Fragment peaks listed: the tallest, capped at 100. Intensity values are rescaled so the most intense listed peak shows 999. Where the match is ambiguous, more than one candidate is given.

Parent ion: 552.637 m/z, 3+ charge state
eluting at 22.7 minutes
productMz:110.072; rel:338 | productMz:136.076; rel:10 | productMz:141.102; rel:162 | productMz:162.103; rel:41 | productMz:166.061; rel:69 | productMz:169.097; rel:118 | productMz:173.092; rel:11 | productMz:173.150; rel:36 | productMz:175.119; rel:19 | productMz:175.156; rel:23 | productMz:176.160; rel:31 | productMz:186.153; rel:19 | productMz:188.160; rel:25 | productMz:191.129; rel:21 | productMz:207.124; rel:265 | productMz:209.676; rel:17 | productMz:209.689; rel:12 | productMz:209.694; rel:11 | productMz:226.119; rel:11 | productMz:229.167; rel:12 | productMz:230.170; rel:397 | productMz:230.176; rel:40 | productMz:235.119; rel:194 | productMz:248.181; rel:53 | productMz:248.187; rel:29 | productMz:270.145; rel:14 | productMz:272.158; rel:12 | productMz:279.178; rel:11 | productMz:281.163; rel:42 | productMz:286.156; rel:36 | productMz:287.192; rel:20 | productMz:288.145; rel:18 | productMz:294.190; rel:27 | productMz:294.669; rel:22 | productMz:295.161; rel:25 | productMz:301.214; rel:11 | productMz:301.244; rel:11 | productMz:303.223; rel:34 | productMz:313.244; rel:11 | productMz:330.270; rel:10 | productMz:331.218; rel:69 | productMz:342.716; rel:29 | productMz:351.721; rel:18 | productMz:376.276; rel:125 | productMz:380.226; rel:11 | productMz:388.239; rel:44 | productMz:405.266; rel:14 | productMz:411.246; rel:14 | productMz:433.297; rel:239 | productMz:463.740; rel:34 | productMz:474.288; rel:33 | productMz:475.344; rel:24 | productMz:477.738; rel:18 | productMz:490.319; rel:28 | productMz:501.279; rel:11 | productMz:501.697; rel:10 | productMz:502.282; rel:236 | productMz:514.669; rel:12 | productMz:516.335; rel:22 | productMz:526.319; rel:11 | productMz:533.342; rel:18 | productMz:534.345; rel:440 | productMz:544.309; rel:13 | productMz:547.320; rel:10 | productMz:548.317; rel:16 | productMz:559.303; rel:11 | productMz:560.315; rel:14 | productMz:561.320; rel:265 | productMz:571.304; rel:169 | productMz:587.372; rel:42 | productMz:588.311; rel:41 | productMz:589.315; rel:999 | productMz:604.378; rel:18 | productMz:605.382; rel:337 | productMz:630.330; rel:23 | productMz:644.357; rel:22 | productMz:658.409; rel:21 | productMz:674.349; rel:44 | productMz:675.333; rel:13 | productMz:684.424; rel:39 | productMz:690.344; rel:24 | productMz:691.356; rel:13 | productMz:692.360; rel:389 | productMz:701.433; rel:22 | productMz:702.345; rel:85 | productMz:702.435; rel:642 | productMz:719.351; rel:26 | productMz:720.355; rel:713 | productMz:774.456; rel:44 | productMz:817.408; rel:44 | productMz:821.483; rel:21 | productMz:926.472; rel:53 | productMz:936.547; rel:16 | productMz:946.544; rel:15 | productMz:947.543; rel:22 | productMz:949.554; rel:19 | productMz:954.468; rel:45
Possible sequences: {"(+229.16)-TGNSMPHPATGK(+229.16)": 0.99}
Modified residues: a TMT 6/10/11-plex tag on the N-terminus and a TMT 6/10/11-plex tag on K12
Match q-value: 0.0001
From protein: Treacle protein (TCOF1, Q13428)
Position in protein: 135-146
Order not shown by the fragments: none
Matched peaks: {"110.072": "immonium H", "141.102": "int. PA-CO", "169.097": "int. PA", "173.092": "int. AT", "207.124": "int. PH-CO", "230.170": "tag ion", "235.119": "int. PH", "270.145": "int. PAT", "294.190": "y4-H2O++", "303.223": "a1", "331.218": "b1", "342.716": "y5-H2O++", "351.721": "y5++", "376.276": "y1", "388.239": "b2", "411.246": "y6-H2O++", "433.297": "y2", "474.288": "a3", "477.738": "b7++", "502.282": "b3", "516.335": "y3-H2O", "534.345": "y3", "561.320": "a4", "571.304": "b4-H2O", "587.372": "y4-H2O", "589.315": "b4", "605.382": "y4", "684.424": "y5-H2O", "692.360": "a5", "702.345": "b5-H2O", "702.435": "y5", "720.355": "b5", "817.408": "b6", "821.483": "y6-H2O", "926.472": "a7", "936.547": "y7", "954.468": "b7"}

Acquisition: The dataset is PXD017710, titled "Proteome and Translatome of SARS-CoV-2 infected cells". Organism of origin: Homo sapiens. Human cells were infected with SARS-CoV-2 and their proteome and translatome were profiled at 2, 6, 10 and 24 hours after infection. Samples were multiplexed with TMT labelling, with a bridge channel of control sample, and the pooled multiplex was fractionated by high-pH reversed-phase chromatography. Sample conditions: run type: fraction series; material: cells; fraction: 8. The sample was digested using trypsin. MS2 spectra: HCD, acquired on Q Exactive HF.